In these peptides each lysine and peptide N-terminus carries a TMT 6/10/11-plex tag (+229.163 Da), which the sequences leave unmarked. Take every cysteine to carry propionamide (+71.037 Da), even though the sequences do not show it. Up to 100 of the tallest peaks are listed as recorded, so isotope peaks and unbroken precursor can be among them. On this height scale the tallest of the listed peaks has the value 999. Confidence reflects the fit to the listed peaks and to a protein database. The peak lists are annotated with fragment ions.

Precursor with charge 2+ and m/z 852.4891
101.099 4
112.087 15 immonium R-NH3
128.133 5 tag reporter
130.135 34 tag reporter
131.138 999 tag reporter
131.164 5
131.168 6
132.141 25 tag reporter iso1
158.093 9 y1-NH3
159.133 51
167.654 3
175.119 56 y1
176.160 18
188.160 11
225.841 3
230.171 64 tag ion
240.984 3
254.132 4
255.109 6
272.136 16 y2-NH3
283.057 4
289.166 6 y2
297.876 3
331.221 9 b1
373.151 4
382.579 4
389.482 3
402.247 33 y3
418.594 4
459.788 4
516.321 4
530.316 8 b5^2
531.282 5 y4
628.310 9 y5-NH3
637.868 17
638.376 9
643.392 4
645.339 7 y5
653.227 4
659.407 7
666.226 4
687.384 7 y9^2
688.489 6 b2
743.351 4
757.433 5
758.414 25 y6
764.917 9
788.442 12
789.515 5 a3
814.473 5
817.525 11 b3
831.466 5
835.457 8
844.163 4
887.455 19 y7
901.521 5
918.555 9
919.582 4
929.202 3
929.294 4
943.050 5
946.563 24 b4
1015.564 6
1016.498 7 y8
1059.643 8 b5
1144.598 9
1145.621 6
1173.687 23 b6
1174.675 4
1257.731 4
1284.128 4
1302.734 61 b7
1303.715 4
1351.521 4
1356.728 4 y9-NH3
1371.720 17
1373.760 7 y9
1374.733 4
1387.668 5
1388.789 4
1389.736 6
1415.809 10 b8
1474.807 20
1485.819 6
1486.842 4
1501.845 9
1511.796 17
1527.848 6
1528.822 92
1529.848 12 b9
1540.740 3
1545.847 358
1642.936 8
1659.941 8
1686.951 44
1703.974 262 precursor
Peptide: TKEEINELNR, probability 99%
Backbone bonds with an ion: 9 of 9 | Source protein: Keratin, type II cuticular Hb5 (Krt85, Q9Z2T6) | Location: 335-344 | Order not fixed by the main ion series: none

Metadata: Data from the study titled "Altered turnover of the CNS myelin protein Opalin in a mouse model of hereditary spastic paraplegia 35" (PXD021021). Sample species: Mus musculus. Recorded for this sample: material: brain myelin; mixed conditions: wild type and FA2H knockout at 6, 13 and 17 months. Enzyme: trypsin. Data were collected on LTQ Orbitrap Velos. Note that fragments of known charge are reported as if singly charged.